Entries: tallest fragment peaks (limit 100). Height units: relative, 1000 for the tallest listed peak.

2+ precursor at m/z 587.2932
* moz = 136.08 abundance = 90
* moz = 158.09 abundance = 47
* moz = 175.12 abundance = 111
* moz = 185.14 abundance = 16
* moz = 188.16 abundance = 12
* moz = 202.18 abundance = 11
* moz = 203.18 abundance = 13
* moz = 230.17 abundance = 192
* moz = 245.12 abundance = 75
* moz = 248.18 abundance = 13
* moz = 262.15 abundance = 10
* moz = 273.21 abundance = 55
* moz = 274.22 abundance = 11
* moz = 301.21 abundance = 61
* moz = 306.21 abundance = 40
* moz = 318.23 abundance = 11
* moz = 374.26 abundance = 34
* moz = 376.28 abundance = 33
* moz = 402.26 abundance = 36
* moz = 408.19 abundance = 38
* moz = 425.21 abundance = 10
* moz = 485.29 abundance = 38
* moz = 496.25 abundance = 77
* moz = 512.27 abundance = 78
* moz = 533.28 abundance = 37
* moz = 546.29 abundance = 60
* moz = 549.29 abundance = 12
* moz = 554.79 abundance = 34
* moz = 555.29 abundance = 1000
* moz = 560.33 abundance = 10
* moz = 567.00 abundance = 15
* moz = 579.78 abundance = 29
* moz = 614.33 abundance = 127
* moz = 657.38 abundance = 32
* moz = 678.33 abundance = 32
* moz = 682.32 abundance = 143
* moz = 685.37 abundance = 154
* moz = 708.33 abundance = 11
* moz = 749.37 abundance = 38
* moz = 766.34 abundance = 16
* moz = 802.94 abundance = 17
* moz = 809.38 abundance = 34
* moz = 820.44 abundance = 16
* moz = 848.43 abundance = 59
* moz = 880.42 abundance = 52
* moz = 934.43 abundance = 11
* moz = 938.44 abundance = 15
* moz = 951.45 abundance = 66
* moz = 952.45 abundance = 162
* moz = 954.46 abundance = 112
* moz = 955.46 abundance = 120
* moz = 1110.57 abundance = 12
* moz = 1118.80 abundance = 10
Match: (+229.16)-ATM(+15.99)EAYSR (99%)
PTMs: a TMT 6/10/11-plex tag on the N-terminus and oxidation on M3 | Molecular formula: C46[13C]4H81N12[15N]O17S | Share of listed intensity explained: 66% | Backbone bonds with an ion: 7 of 7 | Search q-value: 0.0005 | Source protein: Annexin A7 (ANXA7, P20073) | Neutral mass: 1172.572 Da | Residues whose order the peaks leave open: none
Fragment annotation: 136.08 is imm(Y) | 158.09 is y1-NH3 | 175.12 is y1 | 230.17 is intact tag | 245.12 is y2-NH3 | 262.15 is y2 | 273.21 is a1 | 301.21 is b1 | 374.26 is a2 | 402.26 is b2 | 408.19 is y3-NH3 | 425.21 is y3 | 485.29 is b3-CH4SO | 496.25 is y4 | 549.29 is b3 | 555.29 is precursor-CH4SO^2 | 614.33 is b4-CH4SO | 678.33 is b4 | 685.37 is b5-CH4SO | 708.33 is y6-CH4SO | 749.37 is b5 | 809.38 is y7-CH4SO | 848.43 is b6-CH4SO

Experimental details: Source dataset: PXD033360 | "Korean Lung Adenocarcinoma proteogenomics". Species of origin: Homo sapiens. Conditions of this sample: material: lung tissue; clinical group: never-smoker lung adenocarcinoma without EGFR or ALK alteration; extract: tryptic peptides, high-pH reversed-phase fraction, global proteome; fraction: 21. Proteins were digested with trypsin. Peptides were fragmented with HCD and the spectra were recorded on Q Exactive.